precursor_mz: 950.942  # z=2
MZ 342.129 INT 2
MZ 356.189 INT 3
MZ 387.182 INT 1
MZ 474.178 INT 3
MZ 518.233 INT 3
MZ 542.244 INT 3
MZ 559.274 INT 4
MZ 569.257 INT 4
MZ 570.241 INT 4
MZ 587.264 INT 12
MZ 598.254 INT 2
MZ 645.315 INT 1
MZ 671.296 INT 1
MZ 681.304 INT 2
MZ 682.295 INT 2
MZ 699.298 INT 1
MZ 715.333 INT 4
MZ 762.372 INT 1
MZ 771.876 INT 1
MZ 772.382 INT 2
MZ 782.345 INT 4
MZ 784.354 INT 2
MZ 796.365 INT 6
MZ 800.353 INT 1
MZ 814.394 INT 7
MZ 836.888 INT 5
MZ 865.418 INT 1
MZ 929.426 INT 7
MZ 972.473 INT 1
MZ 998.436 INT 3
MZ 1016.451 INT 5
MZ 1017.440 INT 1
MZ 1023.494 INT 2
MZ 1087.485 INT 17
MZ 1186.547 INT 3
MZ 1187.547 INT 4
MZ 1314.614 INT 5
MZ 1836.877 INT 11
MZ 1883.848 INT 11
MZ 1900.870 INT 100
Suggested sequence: TEENLQVASFTYSHM[+15.9949]K
Probability: 99%
Mods: oxidation on M15
Theoretical neutral mass: 1899.8673 Da
Intensity explained: 78%
Bond coverage: 9 of 15
Fragment ions: 518.233 (y4+), 681.304 (y5+ +Y), 782.345 (y6+ +T), 929.426 (y7+ +F), 1016.451 (y8+ +S), 1087.485 (y9+ +A), 1186.547 (y10+ +V), 1314.614 (y11+ +Q), 474.178 (b4+), 587.264 (b5+ +L), 715.333 (b6+ +Q), 814.394 (b7+ +V), 972.473 (b9+ +AS), 865.418 (y7-CH4SO+), 998.436 (y8-H2O+), 1023.494 (y9-CH4SO+), 762.372 (y13-H2O++), 342.129 (b3-H2O+), 569.257 (b5-H2O+), 570.241 (b5-NH3+), 559.274 (a5+), 1900.870 (prec+), 1187.547 (y10+ M+1)

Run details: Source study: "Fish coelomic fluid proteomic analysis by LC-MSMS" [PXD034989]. Digestion of the proteins employed trypsin. Which instrument? timsTOF Pro.